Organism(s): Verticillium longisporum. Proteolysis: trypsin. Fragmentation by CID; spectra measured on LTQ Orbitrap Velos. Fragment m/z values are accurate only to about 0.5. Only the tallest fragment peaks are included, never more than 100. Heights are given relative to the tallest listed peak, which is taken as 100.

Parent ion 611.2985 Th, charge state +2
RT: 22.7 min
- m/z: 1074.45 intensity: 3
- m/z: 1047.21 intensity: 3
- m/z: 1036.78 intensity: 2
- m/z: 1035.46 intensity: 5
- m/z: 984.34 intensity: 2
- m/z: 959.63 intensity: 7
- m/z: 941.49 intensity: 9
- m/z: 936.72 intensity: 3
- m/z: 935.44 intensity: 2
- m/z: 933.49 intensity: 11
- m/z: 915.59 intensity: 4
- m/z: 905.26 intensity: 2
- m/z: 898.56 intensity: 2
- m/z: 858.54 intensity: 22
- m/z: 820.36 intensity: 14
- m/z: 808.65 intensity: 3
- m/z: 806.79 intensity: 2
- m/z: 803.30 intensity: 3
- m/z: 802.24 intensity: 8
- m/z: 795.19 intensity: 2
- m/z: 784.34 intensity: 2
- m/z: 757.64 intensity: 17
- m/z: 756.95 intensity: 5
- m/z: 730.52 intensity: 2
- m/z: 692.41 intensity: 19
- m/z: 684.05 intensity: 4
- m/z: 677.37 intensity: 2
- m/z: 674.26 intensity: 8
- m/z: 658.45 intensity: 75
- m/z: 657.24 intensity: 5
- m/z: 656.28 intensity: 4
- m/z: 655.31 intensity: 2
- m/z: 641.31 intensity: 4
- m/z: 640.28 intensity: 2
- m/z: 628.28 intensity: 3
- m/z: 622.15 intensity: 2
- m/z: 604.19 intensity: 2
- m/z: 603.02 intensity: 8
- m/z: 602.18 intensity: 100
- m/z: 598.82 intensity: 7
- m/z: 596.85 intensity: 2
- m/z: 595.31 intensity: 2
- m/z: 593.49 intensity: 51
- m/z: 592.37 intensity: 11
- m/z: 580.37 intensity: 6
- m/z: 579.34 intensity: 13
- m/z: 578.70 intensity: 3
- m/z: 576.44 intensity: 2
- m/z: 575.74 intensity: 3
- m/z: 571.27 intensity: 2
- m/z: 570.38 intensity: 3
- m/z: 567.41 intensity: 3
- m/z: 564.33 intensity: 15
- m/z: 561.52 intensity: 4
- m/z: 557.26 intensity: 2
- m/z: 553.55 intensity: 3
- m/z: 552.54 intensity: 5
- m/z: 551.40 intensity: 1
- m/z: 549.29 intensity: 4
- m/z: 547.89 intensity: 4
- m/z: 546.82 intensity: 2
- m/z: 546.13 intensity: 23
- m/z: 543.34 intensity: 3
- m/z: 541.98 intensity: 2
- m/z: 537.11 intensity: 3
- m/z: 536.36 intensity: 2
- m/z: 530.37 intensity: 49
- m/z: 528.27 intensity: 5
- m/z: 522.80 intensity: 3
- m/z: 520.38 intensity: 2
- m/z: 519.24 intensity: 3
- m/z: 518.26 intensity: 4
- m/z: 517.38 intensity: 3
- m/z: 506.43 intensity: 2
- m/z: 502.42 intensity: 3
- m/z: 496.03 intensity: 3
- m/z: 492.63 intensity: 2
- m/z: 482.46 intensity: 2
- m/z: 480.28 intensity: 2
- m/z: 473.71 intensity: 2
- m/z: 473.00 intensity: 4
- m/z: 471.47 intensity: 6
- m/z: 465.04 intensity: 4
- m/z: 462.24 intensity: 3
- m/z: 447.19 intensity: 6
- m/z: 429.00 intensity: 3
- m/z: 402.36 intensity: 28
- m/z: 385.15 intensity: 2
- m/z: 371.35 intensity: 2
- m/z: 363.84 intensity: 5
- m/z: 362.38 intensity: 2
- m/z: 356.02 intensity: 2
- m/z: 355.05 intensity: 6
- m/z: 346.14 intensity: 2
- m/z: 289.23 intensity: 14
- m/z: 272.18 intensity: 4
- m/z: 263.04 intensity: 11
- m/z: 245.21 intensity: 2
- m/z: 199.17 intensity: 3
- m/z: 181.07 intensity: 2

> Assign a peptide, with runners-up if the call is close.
{"M(+15.99)DTTVQGALNR": "99%"}

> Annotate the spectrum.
{"263.04": "b2", "272.18": "y2-NH3", "289.23": "y2", "402.36": "y3", "447.19": "b4-H2O", "530.37": "y5", "564.33": "b5", "602.18": "parent-H2O++", "658.45": "y6", "674.26": "b6-H2O", "692.41": "b6", "757.64": "y7", "820.36": "b8", "858.54": "y8", "915.59": "b9-H2O", "933.49": "b9", "941.49": "y9-H2O", "959.63": "y9"}

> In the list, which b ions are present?
b2, b5, b6, b8 and b9.